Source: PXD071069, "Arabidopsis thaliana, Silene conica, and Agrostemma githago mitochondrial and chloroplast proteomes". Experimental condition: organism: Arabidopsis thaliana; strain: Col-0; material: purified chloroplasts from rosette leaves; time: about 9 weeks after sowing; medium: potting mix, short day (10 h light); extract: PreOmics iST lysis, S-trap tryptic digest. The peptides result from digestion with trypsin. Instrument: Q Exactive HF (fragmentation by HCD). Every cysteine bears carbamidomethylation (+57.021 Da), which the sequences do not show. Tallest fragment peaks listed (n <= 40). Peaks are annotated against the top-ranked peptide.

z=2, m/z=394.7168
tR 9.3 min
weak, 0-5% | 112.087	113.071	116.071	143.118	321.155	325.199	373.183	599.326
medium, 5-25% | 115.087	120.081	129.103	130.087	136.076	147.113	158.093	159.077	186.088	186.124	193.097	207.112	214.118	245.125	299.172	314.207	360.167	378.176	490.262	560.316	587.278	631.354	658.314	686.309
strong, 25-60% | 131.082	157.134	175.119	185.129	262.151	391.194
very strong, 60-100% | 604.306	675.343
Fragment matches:
175.119,y_1
262.151,y_2
391.194,y_3
490.262,y_4
604.306,y_5
675.343,y_6
185.129,b_2
299.172,b_3
158.093,y_1-NH3
245.125,y_2-NH3
373.183,y_3-H2O
587.278,y_5-NH3
658.314,y_6-NH3
157.134,a_2
186.088,internal AN
186.124,internal NV-CO
214.118,internal NV
112.087,imm. R-NH3
Possible peptides:
* IANVESR (confidence 0.99)
Modifications: none
Molecular formula: C32H57N11O12
Measured neutral mass: 787.419 Da